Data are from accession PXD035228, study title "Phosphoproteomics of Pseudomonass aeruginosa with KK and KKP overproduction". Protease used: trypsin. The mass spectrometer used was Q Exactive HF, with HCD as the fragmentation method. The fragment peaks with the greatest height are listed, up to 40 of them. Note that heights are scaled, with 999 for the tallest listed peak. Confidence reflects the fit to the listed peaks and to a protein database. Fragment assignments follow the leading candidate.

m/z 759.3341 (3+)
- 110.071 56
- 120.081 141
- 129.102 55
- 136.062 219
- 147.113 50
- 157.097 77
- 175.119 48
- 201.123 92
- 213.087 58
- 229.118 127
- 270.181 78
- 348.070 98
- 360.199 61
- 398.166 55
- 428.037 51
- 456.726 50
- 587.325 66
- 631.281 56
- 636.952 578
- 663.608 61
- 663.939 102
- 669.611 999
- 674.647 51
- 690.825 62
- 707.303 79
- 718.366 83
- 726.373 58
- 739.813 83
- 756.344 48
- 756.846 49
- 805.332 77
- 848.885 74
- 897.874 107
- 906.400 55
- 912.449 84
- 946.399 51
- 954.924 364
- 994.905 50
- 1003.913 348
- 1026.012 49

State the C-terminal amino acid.
R, arginine.

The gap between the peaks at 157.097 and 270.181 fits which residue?
The spacing of 113.084 matches leucine or isoleucine (L/I), whose residue mass is 113.084.

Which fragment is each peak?
175.119 → y1 +R
360.199 → y4 +GAG
587.325 → y6 +NL
718.366 → y7 +M
912.449 → y9 +GH
456.726 → y9 2+
739.813 → y14 2+
805.332 → y15 2+ +M
897.874 → y17 2+ +GQ
1003.913 → y19 2+ +PD
669.611 → y19 3+
707.303 → y20 3+ +L
157.097 → b2 +VG
270.181 → b3 +L
690.825 → y14-H3PO4 2+
756.344 → y15-H3PO4 2+
848.885 → y17-H3PO4 2+
906.400 → y18-H3PO4 2+
954.924 → y19-H3PO4 2+
994.905 → y19-H2O 2+
129.102 → a2
398.166 → PDGQ internal
110.071 → H immonium
756.846 → y15-H3PO4 2+ 13C

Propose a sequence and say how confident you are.
VGLPDGQMGNS(ph)EVGHMNLGAGR, 99%